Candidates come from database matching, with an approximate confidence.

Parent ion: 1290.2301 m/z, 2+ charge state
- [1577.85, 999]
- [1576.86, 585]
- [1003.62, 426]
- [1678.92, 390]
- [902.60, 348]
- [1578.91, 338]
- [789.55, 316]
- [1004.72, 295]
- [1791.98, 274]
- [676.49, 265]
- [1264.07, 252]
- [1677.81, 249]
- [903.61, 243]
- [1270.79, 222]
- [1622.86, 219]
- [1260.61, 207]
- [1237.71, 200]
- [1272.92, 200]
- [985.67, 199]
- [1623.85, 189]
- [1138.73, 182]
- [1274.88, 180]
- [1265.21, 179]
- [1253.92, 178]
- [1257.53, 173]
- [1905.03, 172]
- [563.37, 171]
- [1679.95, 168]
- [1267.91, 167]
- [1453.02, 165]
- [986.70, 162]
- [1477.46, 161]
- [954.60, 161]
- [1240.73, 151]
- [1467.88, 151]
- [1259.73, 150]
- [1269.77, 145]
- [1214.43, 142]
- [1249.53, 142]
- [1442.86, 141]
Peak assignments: y5 954.60, y7 1138.73, y8 1237.71, y11 1576.86, y12 1677.81, b2 563.37, b3 676.49, b4 789.55, b5 902.60, b6 1003.62, b6-H2O 985.67, b5 iso1 903.61, b6 iso1 1004.72
Peptide matches:
1. [TMTpro]-EEIILTPIEVAIEDMQK[TMTpro] [high]
Mods: a TMTpro tag on the N-terminus and a TMTpro tag on K17
Molecular formula: C103[13C]14H197N21[15N]4O36S
Calculated mass: 2578.4425 Da
Intensity explained: 38%
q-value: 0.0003
From protein: Dedicator of cytokinesis protein 7 (DOCK7, Q96N67)
Location: 1986-2002

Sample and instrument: Sample origin: Homo sapiens. Sample details: strain: HEK293T; material: cultured cells; extract: AHA-labelled newly synthesized proteins, streptavidin enrichment. Proteolysis was carried out with trypsin. Instrument: Orbitrap Fusion Lumos, CID. Fragment masses are of low resolution, good to about 0.5 m/z.